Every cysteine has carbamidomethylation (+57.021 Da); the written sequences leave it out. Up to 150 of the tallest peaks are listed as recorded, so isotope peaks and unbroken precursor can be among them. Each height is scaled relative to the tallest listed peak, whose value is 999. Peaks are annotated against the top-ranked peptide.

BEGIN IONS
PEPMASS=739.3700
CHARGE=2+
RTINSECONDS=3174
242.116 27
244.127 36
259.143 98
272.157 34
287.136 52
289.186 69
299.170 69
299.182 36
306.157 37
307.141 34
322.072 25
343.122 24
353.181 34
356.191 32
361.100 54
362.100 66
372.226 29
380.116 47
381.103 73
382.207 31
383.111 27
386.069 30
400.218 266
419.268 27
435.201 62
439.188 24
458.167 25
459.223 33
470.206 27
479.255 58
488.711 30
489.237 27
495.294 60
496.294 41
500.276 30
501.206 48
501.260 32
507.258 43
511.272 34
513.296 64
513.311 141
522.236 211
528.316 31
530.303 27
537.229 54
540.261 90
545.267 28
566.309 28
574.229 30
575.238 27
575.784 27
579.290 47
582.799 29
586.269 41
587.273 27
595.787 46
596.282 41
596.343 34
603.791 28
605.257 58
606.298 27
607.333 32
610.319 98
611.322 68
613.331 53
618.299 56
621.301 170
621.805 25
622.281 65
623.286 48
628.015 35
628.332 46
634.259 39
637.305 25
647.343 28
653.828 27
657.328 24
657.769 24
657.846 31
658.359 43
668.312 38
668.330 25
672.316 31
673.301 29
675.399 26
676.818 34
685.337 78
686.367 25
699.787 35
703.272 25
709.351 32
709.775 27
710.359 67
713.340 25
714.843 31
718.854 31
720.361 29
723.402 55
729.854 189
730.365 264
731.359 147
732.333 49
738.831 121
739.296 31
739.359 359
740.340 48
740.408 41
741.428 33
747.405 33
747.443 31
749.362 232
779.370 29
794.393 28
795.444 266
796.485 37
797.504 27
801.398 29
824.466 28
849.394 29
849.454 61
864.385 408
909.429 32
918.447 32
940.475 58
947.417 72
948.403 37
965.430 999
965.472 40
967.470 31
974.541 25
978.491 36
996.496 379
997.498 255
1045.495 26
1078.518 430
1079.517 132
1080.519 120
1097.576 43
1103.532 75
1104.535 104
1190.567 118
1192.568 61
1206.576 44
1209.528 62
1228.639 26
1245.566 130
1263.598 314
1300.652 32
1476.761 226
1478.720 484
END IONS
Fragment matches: 306.157 -> y2 +MR, 435.201 -> y3 +E, 522.236 -> y4 +S, 621.301 -> y5 +V, 749.362 -> y6 +Q, 864.385 -> y7 +D, 965.430 -> y8 +T, 1078.518 -> y9 +I, 1206.576 -> y10 +Q, 603.791 -> y10++, 1263.598 -> y11 +G, 272.157 -> b3 +TLG, 400.218 -> b4 +Q, 732.333 -> y6-NH3, 947.417 -> y8-H2O, 948.403 -> y8-NH3, 382.207 -> b4-H2O, 495.294 -> b5-H2O, 596.343 -> b6-H2O, 372.226 -> a4, 730.365 -> precursor-H2O++, 299.170 -> internal LGQ, 496.294 -> b5-H2O M+1, 1079.517 -> y9 M+1, 1080.519 -> y9 M+2
Best hit: TLGQITDQVSEMR (0.99)
Modified residues: none | Elemental formula: C60H104N18O23S | Calculated mass: 1476.7242 Da | Precursor error: +0.8 ppm | Cleavages seen: 10 of 12 | Residues the ladder does not order: T1-L2, M12-R13

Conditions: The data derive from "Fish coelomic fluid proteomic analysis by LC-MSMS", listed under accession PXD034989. The proteins underwent trypsin digestion. Data were collected on timsTOF Pro.